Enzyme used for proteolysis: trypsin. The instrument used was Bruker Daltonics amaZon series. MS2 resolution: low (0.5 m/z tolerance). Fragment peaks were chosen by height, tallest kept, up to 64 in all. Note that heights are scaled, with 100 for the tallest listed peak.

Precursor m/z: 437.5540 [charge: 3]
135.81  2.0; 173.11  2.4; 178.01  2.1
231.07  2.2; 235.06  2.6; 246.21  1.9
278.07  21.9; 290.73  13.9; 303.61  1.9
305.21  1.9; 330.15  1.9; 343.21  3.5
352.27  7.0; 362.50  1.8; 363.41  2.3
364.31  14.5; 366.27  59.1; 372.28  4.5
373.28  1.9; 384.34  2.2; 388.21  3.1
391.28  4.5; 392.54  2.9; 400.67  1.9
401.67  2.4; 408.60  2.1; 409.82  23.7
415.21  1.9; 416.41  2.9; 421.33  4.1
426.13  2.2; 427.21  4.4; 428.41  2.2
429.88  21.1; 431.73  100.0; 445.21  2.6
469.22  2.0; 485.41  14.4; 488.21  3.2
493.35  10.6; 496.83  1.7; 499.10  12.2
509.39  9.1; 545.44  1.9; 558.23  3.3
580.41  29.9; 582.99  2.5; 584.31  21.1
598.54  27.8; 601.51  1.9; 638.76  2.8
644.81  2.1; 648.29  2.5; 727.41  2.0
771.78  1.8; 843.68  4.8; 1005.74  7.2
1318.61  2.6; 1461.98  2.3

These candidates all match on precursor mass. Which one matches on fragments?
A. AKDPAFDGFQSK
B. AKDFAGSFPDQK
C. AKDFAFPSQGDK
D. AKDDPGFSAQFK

Answer: D
Matching b and y ions: 6 for A, 2 for B, 3 for C and 14 for D.

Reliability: 0.99
Assignments: 290.73 y5++, 364.31 y6++, 366.27 b7++, 409.82 b8++, 431.73 p-H2O+++, 445.21 b9++, 493.35 y4, 499.10 y9++, 509.39 b10++, 580.41 y5, 582.99 b11++, 584.31 b6, 727.41 y6